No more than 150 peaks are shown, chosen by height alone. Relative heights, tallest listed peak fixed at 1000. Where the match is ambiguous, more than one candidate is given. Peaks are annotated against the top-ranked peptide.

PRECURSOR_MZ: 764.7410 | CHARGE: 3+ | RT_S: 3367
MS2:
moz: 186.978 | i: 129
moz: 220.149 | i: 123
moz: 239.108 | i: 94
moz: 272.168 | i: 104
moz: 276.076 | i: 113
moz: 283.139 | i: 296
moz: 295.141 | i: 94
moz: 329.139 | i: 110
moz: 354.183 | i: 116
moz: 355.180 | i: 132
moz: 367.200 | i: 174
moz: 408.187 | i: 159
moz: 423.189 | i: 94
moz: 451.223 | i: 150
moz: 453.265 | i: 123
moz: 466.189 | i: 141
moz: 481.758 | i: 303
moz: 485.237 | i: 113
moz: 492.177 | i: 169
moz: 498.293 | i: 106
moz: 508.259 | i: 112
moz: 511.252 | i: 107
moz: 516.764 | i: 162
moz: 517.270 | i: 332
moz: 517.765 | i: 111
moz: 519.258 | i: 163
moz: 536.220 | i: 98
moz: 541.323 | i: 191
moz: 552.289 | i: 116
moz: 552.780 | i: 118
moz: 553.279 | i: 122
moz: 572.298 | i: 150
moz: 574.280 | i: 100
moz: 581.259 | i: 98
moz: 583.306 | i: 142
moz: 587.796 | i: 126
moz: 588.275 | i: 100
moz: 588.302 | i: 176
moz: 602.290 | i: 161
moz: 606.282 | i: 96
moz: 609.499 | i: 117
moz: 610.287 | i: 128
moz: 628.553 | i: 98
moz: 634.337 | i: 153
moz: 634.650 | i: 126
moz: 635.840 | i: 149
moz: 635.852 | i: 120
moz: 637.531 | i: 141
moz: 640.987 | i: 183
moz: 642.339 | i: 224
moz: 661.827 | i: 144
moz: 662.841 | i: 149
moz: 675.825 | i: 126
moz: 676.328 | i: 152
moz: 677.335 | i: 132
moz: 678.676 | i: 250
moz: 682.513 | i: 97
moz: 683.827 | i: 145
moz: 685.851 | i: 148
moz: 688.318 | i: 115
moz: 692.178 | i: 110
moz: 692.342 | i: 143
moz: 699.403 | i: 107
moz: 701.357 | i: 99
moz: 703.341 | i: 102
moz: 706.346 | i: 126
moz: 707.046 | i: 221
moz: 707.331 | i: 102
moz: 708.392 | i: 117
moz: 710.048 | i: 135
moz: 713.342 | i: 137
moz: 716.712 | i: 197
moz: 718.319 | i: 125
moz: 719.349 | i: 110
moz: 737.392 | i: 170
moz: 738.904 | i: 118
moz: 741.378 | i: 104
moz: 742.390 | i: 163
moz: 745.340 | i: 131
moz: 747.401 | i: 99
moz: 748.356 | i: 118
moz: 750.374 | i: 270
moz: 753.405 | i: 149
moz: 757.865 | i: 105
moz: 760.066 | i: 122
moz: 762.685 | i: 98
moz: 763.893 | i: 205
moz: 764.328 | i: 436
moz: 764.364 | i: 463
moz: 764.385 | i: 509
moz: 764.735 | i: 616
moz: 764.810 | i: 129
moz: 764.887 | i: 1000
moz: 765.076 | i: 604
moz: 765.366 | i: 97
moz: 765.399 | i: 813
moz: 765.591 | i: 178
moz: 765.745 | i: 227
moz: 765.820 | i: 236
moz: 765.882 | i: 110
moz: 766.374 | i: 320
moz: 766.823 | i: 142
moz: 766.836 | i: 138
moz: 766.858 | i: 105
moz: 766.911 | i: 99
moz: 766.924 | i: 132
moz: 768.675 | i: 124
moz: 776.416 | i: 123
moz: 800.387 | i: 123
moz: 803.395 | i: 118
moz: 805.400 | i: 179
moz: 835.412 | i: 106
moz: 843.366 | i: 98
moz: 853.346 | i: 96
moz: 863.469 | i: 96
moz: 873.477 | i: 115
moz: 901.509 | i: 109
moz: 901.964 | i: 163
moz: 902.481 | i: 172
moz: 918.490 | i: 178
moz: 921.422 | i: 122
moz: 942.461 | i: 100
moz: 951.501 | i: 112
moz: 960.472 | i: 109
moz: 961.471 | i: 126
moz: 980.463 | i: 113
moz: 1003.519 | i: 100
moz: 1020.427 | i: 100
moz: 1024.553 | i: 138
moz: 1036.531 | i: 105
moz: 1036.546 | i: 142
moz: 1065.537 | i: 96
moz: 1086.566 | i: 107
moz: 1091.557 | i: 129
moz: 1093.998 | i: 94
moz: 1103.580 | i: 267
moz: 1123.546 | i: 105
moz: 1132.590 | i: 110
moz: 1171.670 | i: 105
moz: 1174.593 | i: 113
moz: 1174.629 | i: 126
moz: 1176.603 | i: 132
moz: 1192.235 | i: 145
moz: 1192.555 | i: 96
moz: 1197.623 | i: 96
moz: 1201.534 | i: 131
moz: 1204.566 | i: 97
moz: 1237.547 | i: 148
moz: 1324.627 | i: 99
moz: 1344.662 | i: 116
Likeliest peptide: unidentified
Measured neutral mass: 2291.201 Da

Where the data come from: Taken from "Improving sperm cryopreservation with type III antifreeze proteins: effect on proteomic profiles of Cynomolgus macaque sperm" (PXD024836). Recorded for this sample: organism: Macaca fascicularis; material: sperm. Protein cleavage by trypsin. Which instrument? timsTOF Pro.